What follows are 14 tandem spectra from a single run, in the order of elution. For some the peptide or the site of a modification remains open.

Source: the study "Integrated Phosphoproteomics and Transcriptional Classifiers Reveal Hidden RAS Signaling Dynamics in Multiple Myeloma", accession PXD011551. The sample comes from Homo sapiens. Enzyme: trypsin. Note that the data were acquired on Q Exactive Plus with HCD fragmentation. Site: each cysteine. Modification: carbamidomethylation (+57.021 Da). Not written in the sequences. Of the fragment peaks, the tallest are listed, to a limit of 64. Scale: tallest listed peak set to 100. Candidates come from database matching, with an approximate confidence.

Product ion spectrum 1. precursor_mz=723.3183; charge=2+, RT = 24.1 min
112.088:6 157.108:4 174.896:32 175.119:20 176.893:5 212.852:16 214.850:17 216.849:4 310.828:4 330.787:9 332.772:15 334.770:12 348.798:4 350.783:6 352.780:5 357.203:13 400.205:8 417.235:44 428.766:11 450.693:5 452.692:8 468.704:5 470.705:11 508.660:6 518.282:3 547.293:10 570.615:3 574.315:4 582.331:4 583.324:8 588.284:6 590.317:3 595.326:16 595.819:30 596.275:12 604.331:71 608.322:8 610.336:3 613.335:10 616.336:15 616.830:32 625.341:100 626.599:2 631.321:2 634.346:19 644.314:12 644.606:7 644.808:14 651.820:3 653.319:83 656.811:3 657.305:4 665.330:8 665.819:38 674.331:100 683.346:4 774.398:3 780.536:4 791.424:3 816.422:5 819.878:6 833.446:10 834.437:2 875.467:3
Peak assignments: 175.119 is y1 | 625.341 is b6 | 157.108 is y1-H2O | 596.275 is y11-H3PO4 2+ | 608.322 is b6-NH3 | 674.331 is parent-H3PO4 2+ | 112.088 is immonium R-NH3
Sequences that fit:
1) RPASNVS[Phospho]AS[Phospho]IQR (0.90)
Order not shown by the fragments: R1-V6, S7-Q11

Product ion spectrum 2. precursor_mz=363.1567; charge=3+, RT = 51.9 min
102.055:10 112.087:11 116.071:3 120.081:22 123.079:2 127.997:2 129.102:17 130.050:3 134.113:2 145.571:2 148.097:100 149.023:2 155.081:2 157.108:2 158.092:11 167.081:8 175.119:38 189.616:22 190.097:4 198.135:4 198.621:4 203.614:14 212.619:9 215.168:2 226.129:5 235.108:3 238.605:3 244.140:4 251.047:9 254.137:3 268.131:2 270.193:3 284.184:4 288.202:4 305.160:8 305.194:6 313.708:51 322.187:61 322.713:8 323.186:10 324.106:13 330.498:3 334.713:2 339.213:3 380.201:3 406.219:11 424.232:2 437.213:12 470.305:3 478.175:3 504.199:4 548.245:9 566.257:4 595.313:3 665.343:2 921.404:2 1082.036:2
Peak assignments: 175.119 is y1 | 322.187 is y2 | 437.213 is y3 | 566.257 is y4 | 324.106 is b2 | 157.108 is y1-H2O | 158.092 is y1-NH3 | 305.160 is y2-NH3 | 548.245 is y4-H2O | 226.129 is b2-H3PO4 | 323.186 is b3-H3PO4 | 424.232 is b4-H3PO4 | 504.199 is b4-H2O | 212.619 is b4-H3PO4 2+ | 330.498 is parent-H3PO4 3+ | 102.055 is immonium E | 112.087 is immonium R-NH3 | 120.081 is immonium F
Sequences that fit:
1) RS[Phospho]PTEDFR (0.95)
Order not shown by the fragments: R1-S2, P3-T4

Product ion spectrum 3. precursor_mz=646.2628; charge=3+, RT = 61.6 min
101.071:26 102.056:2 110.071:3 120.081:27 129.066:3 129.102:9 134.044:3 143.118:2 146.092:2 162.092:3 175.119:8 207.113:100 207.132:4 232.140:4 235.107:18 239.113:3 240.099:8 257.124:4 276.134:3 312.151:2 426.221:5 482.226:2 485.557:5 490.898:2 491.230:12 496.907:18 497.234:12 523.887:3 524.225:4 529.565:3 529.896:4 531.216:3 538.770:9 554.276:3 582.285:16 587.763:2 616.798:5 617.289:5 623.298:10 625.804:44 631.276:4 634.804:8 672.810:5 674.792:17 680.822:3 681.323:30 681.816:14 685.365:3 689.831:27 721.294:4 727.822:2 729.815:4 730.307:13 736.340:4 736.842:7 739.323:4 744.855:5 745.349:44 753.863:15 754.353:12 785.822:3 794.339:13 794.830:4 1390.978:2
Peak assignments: 175.119 is y1 | 232.140 is y2 | 426.221 is y4 | 554.276 is y5 | 235.107 is b2 | 491.230 is b4 | 623.298 is y6-H3PO4 | 312.151 is y6-H3PO4 2+ | 531.216 is y9-H3PO4 2+ | 587.763 is y10-H3PO4 2+ | 631.276 is y11-H3PO4 2+ | 674.792 is y12-H3PO4 2+ | 207.113 is a2 | 524.225 is int SLS[Phospho]R | 101.071 is immonium Q | 110.071 is immonium H | 120.081 is immonium F
Sequences that fit:
1) SFQQSSLS[Phospho]RDS[Phospho]QGHGR (0.95)
Order not shown by the fragments: S1-F2, S5-S11, G13-H14

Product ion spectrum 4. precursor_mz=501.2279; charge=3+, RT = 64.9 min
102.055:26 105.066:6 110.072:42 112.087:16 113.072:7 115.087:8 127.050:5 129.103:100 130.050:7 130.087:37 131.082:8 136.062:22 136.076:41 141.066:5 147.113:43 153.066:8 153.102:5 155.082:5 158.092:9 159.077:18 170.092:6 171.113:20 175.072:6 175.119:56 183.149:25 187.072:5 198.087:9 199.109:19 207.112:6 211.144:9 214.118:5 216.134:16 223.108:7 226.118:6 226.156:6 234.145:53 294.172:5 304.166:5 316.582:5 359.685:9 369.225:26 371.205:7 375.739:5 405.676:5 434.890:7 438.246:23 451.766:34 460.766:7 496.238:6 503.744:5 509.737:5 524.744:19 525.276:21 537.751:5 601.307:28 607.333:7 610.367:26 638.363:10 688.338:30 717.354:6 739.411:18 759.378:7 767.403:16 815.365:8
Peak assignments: 147.113 is y1 | 234.145 is y2 | 371.205 is y3 | 607.333 is y5 | 304.166 is y5 2+ | 199.109 is b2 | 129.103 is y1-H2O | 130.087 is y1-NH3 | 216.134 is y2-H2O | 359.685 is y6-H2O 2+ | 496.238 is y9-H3PO4 2+ | 171.113 is a2 | 102.055 is immonium E | 110.072 is immonium H
Sequences that fit:
1) TPLTS[Phospho]ADEHVHSK (0.90)
2) TPLT[Phospho]SADEHVHSK (0.05)
The site of the modification is ambiguous.
Order not shown by the fragments: T1-P2, L3-E8, H9-V10

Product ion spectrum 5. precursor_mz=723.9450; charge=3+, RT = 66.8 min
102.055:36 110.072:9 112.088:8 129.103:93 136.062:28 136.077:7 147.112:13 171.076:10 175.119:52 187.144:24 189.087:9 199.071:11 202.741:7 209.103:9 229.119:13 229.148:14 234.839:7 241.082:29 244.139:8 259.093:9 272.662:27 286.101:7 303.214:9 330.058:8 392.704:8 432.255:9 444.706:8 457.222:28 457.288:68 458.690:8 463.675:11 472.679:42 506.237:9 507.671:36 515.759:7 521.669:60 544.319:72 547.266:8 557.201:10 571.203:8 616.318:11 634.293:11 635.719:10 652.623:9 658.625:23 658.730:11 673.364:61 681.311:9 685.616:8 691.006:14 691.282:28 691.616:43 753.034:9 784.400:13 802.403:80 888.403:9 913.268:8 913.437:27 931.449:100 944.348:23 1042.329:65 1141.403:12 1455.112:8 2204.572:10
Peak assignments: 175.119 is y1 | 303.214 is y2 | 457.288 is y4 | 229.148 is y4 2+ | 544.319 is y5 | 272.662 is y5 2+ | 673.364 is y6 | 802.403 is y7 | 931.449 is y8 | 515.759 is y9 2+ | 681.311 is y12 2+ | 244.139 is b2 | 784.400 is y7-H2O | 392.704 is y7-H2O 2+ | 913.437 is y8-H2O | 457.222 is y8-H2O 2+ | 1042.329 is b9-H3PO4 | 521.669 is b9-H3PO4 2+ | 1141.403 is b10-H3PO4 | 571.203 is b10-H3PO4 2+ | 635.719 is b11-H3PO4 2+ | 691.282 is parent-H3PO4 3+ | 229.119 is int EV | 241.082 is int EE-H2O | 259.093 is int EE | 102.055 is immonium E | 112.088 is immonium R-NH3 | 691.616 is parent-H3PO4 3+ M+1
Sequences that fit:
1) SRS[Phospho]T[Phospho]CGDSEVEEESPGKR (0.35)
2) SRS[Phospho]TCGDS[Phospho]EVEEESPGKR (0.20)
3) S[Phospho]RS[Phospho]TCGDSEVEEESPGKR (0.15)
4) SRST[Phospho]CGDS[Phospho]EVEEESPGKR (0.10)
The site of the modification is ambiguous.

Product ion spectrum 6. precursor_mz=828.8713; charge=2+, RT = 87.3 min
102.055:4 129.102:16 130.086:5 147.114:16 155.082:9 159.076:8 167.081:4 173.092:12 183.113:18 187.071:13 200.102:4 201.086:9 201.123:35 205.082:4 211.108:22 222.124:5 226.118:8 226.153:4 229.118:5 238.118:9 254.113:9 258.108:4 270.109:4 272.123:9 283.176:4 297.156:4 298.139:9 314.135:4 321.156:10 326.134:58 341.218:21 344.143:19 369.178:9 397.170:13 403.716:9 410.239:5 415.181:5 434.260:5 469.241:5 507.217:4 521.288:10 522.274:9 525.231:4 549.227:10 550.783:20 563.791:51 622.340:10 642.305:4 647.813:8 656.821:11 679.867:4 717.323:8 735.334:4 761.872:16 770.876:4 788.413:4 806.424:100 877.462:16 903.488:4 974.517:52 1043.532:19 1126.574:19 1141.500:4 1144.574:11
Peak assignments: 147.114 is y1 | 434.260 is y4 | 521.288 is y5 | 622.340 is y6 | 806.424 is y8 | 403.716 is y8 2+ | 877.462 is y9 | 974.517 is y10 | 1141.500 is y11 | 229.118 is b2 | 344.143 is b3 | 415.181 is b4 | 129.102 is y1-H2O | 130.086 is y1-NH3 | 788.413 is y8-H2O | 1043.532 is y11-H3PO4 | 522.274 is y11-H3PO4 2+ | 1144.574 is y12-H3PO4 | 211.108 is b2-H2O | 326.134 is b3-H2O | 397.170 is b4-H2O | 102.055 is a1 | 201.123 is a2 | 155.082 is int AT-H2O | 159.076 is int DA-CO | 173.092 is int AT | 187.071 is int DA
Sequences that fit:
1) EVDATS[Phospho]PAPSTSSTVK (0.99)
Order not shown by the fragments: E1-V2, P9-S10, S13-V15

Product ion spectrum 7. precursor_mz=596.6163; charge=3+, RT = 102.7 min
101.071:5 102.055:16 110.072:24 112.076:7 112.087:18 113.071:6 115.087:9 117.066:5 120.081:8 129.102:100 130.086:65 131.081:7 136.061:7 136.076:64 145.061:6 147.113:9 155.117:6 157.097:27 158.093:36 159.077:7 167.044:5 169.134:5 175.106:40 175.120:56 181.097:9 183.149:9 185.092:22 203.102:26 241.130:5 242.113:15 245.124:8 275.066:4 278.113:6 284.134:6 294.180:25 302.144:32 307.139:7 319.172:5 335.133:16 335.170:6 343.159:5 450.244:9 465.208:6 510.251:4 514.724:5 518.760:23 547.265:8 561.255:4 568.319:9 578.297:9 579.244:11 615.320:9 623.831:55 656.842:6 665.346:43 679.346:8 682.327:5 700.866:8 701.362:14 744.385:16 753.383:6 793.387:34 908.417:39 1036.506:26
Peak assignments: 175.120 is y1 | 450.244 is y3 | 578.297 is y4 | 679.346 is y5 | 793.387 is y6 | 908.417 is y7 | 1036.506 is y8 | 518.760 is y8 2+ | 623.831 is y10 2+ | 203.102 is b2 | 158.093 is y1-NH3 | 510.251 is y8-NH3 2+ | 615.320 is y10-NH3 2+ | 665.346 is y11-H3PO4 2+ | 700.866 is y12-H3PO4 2+ | 744.385 is y13-H3PO4 2+ | 185.092 is b2-H2O | 343.159 is b4-H2O | 175.106 is a2 | 131.081 is int SA-CO | 159.077 is int SA | 101.071 is immonium Q | 112.087 is immonium R-NH3 | 120.081 is immonium F | 701.362 is y12-H3PO4 2+ M+1
Sequences that fit:
1) TTSAT[Phospho]PLKDNTQQFR (0.99)
Order not shown by the fragments: S3-T5, P6-L7, Q13-F14

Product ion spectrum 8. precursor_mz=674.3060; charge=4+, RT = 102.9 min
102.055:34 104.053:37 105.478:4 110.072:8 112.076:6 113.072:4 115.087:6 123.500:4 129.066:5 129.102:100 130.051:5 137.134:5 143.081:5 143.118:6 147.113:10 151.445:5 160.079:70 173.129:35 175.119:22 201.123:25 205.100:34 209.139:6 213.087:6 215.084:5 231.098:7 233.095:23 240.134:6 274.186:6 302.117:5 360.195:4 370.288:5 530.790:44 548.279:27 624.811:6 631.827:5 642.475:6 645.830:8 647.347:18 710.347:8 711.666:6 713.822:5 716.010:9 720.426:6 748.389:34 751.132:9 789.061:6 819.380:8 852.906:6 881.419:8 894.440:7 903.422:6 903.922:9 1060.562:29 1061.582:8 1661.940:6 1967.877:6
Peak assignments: 175.119 is y1 | 360.195 is y3 | 548.279 is y5 | 647.347 is y6 | 748.389 is y7 | 1060.562 is y10 | 530.790 is y10 2+ | 645.830 is y12 2+ | 710.347 is y13 2+ | 711.666 is y19 3+ | 233.095 is b2 | 852.906 is y16-H3PO4 2+ | 903.422 is y17-H3PO4 2+ | 215.084 is b2-H2O | 302.117 is b3-H2O | 205.100 is a2 | 102.055 is immonium E | 104.053 is immonium M | 903.922 is y17-H3PO4 2+ M+1
Sequences that fit:
1) MTSLETKTS[Phospho]DTETEPSKTVSTANR (0.65)
2) MTSLETKTSDT[Phospho]ETEPSKTVSTANR (0.15)
3) MTSLETKT[Phospho]SDTETEPSKTVSTANR (0.05)
The site of the modification is ambiguous.

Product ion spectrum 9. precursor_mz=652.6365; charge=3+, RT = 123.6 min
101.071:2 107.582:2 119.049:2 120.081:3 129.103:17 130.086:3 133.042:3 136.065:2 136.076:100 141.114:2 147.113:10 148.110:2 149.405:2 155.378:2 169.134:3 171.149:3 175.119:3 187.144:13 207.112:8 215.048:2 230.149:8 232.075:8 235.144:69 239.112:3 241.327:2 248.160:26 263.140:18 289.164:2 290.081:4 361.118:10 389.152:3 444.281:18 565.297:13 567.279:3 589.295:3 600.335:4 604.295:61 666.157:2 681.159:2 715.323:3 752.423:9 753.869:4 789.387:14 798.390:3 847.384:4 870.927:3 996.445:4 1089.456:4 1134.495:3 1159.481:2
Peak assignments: 147.113 is y1 | 248.160 is y2 | 444.281 is y4 | 847.384 is y15 2+ | 263.140 is b2 | 129.103 is y1-H2O | 130.086 is y1-NH3 | 230.149 is y2-H2O | 600.335 is y6-H3PO4 | 798.390 is y15-H3PO4 2+ | 235.144 is a2 | 232.075 is int AC | 239.112 is int TH | 290.081 is int CE | 361.118 is int ACE | 389.152 is int CEV | 101.071 is immonium Q | 133.042 is immonium C(cam) | 136.076 is immonium Y
Sequences that fit:
1) VYACEVTHQGLSS[Phospho]PVTK (0.65)
2) VYACEVTHQGLS[Phospho]SPVTK (0.25)
The site of the modification is ambiguous.

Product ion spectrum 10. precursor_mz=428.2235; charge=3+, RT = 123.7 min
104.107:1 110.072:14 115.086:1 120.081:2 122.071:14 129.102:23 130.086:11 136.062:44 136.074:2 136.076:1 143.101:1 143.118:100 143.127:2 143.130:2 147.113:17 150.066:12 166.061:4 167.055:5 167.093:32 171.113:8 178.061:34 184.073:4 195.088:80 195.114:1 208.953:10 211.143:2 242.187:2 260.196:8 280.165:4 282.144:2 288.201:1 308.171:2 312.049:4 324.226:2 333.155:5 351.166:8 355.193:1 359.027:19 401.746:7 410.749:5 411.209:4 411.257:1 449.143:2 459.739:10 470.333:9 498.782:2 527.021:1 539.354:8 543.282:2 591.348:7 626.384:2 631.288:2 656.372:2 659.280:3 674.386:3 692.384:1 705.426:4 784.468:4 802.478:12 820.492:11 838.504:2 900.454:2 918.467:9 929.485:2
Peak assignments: 147.113 is y1 | 260.196 is y2 | 470.333 is y4 | 411.209 is y7 2+ | 918.467 is y8 | 459.739 is y8 2+ | 171.113 is b2 | 129.102 is y1-H2O | 130.086 is y1-NH3 | 242.187 is y2-H2O | 539.354 is y5-H3PO4 | 626.384 is y6-H3PO4 | 820.492 is y8-H3PO4 | 900.454 is y8-H2O | 410.749 is y8-H3PO4 2+ | 143.118 is a2 | 282.144 is int PPS | 308.171 is int LGH | 324.226 is int PLL | 449.143 is int PPSS[Phospho] | 659.280 is int PPSS[Phospho]PL | 110.072 is immonium H
Sequences that fit:
1) GLGHPPSS[Phospho]PLLK (0.90)
2) GLGHPPS[Phospho]SPLLK (0.05)
The site of the modification is ambiguous.
Order not shown by the fragments: G1-L2, G3-H4, P6-S8, P9-L10

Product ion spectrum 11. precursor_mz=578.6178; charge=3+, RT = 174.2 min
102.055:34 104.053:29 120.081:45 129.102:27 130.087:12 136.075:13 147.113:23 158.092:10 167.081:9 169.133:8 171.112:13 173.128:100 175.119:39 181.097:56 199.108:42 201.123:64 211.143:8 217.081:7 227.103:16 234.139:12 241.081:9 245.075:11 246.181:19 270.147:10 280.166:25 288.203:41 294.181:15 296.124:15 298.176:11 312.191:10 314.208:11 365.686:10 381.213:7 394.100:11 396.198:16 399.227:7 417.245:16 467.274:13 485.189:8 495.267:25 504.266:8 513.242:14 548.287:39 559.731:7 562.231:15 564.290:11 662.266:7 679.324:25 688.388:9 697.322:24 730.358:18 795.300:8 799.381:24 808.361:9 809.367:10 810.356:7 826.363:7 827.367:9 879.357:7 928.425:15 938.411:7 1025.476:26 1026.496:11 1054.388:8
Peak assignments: 147.113 is y1 | 246.181 is y2 | 504.266 is y4 | 730.358 is y6 | 365.686 is y6 2+ | 562.231 is y9 2+ | 201.123 is b2 | 314.208 is b3 | 129.102 is y1-H2O | 130.087 is y1-NH3 | 799.381 is y7-H3PO4 | 879.357 is y7-H2O | 928.425 is y8-H3PO4 | 1025.476 is y9-H3PO4 | 513.242 is y9-H3PO4 2+ | 173.128 is a2 | 280.166 is int PTV-H2O | 294.181 is int LPT-H2O | 298.176 is int PTV | 312.191 is int LPT | 394.100 is int PES[Phospho] | 485.189 is int PEEE | 102.055 is immonium E
Sequences that fit:
1) TVLPTVPES[Phospho]PEEEVK (0.90)
Order not shown by the fragments: T1-V2, P4-V6, P7-S9, P10-E11

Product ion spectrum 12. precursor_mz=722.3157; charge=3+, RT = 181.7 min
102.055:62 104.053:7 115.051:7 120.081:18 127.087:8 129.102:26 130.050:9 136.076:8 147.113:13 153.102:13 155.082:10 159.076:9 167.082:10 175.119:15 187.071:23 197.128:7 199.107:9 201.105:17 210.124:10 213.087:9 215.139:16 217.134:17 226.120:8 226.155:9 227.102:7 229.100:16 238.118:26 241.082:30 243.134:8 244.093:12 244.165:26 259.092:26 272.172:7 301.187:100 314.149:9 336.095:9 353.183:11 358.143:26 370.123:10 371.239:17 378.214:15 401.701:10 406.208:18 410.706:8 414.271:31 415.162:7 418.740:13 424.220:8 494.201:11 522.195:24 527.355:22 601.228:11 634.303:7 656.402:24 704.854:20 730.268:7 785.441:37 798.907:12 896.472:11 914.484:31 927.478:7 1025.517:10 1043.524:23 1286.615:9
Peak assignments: 147.113 is y1 | 244.165 is y2 | 301.187 is y3 | 414.271 is y4 | 527.355 is y5 | 656.402 is y6 | 785.441 is y7 | 914.484 is y8 | 1043.524 is y9 | 1286.615 is y12 | 522.195 is b5 | 129.102 is y1-H2O | 226.155 is y2-H2O | 896.472 is y8-H2O | 1025.517 is y9-H2O | 336.095 is b3-H2O | 353.183 is b4-H3PO4 | 424.220 is b5-H3PO4 | 494.201 is a5 | 244.093 is int EGG | 358.143 is int PME | 415.162 is int PMEG | 601.228 is int PMEGGE | 102.055 is immonium E | 104.053 is immonium M
Sequences that fit:
1) VSS[Phospho]PAPMEGGEEEEELLGPK (0.85)
2) VS[Phospho]SPAPMEGGEEEEELLGPK (0.15)
The site of the modification is ambiguous.
Order not shown by the fragments: V1-A5, P6-E8, G9-E11

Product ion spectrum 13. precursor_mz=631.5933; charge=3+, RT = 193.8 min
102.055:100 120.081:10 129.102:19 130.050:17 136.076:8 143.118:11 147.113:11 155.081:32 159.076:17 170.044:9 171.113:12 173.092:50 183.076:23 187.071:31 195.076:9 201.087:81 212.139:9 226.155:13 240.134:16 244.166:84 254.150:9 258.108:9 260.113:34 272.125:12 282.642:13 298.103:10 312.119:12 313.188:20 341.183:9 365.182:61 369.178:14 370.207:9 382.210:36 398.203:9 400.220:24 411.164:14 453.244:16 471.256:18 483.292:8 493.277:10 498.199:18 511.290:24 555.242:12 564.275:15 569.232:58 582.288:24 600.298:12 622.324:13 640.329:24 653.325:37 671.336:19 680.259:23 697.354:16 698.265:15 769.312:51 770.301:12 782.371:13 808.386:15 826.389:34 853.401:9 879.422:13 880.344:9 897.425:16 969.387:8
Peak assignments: 147.113 is y1 | 244.166 is y2 | 411.164 is y3 | 498.199 is y4 | 569.232 is y5 | 769.312 is y7 | 969.387 is y9 | 159.076 is b2 | 129.102 is y1-H2O | 226.155 is y2-H2O | 313.188 is y3-H3PO4 | 400.220 is y4-H3PO4 | 471.256 is y5-H3PO4 | 600.298 is y6-H3PO4 | 680.259 is y6-H2O | 671.336 is y7-H3PO4 | 880.344 is y8-H2O | 254.150 is b3-H2O | 398.203 is b5-H3PO4 | 511.290 is b6-H3PO4 | 640.329 is b7-H3PO4 | 697.354 is b8-H3PO4 | 826.389 is b9-H3PO4 | 897.425 is b10-H3PO4 | 258.108 is int GEA | 272.125 is int AEA | 102.055 is immonium E
Sequences that fit:
1) ASLGS[Phospho]LEGEAEAEASS[Phospho]PK (0.90)
2) AS[Phospho]LGSLEGEAEAEASS[Phospho]PK (0.05)
The site of the modification is ambiguous.
Order not shown by the fragments: A1-S2, L3-E9, A10-E11, A12-E13

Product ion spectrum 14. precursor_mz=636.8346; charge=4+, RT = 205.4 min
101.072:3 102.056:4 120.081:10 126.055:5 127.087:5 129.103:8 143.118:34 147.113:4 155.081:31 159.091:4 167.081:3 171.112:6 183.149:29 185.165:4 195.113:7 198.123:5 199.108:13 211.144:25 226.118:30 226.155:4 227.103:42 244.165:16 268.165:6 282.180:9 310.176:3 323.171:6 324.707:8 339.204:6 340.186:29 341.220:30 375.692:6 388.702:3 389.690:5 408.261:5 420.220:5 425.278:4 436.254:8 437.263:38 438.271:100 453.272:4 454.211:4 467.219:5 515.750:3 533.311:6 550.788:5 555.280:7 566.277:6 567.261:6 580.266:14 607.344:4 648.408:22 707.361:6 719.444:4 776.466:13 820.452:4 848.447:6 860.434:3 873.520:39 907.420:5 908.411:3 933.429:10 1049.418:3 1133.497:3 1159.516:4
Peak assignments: 147.113 is y1 | 244.165 is y2 | 341.220 is y3 | 438.271 is y4 | 648.408 is y6 | 324.707 is y6 2+ | 719.444 is y7 | 776.466 is y8 | 873.520 is y9 | 437.263 is y9 2+ | 171.112 is b2 | 268.165 is b3 | 129.103 is y1-H2O | 226.155 is y2-H2O | 143.118 is a2 | 127.087 is int PG-CO | 155.081 is int PG | 183.149 is int IP-CO | 195.113 is int PP | 199.108 is int PE-CO | 211.144 is int IP | 226.118 is int PGA | 227.103 is int PE | 282.180 is int PLA | 323.171 is int PGAP | 339.204 is int LPGA | 340.186 is int PEL | 436.254 is int PGAPL | 453.272 is int PELL | 533.311 is int PGAPLP | 555.280 is int PLATGD | 607.344 is int PELLPG | 102.056 is immonium E
Sequences that fit:
1) GIPLATGDTS[Phospho]PEPELLPGAPLPPPK (0.65)
2) GIPLAT[Phospho]GDTSPEPELLPGAPLPPPK (0.15)
3) GIPLATGDT[Phospho]SPEPELLPGAPLPPPK (0.10)
The site of the modification is ambiguous.